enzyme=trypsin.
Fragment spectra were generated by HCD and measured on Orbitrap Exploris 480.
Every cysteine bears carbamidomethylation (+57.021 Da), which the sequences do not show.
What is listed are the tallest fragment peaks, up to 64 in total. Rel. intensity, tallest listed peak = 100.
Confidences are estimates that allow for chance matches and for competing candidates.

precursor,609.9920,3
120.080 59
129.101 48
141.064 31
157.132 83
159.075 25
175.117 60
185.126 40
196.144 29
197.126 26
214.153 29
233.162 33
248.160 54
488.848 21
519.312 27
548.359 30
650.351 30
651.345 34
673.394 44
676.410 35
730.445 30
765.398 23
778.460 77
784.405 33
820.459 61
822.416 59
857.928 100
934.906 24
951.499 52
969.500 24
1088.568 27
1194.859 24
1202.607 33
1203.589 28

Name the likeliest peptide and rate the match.
IANDLVNHMGITFVQR - 99%

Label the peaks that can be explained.
857.93,y15++
157.13,a2
820.46,y7
175.12,y1
822.42,y14++
120.08,immonium F
951.50,y8
185.13,b2
651.35,y11++
1202.61,y10
650.35,y5
1088.57,y9
765.40,y13++

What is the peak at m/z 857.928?
It is y15++ at m/z 857.928: the last 15 residues (ANDLVNHMGITFVQR), charge 2+.

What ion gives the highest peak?
m/z 857.928 is y15++: the last 15 residues (ANDLVNHMGITFVQR), charge 2+.

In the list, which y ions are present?
y1, y5, y7, y8, y9, y10, y11, y13, y14 and y15.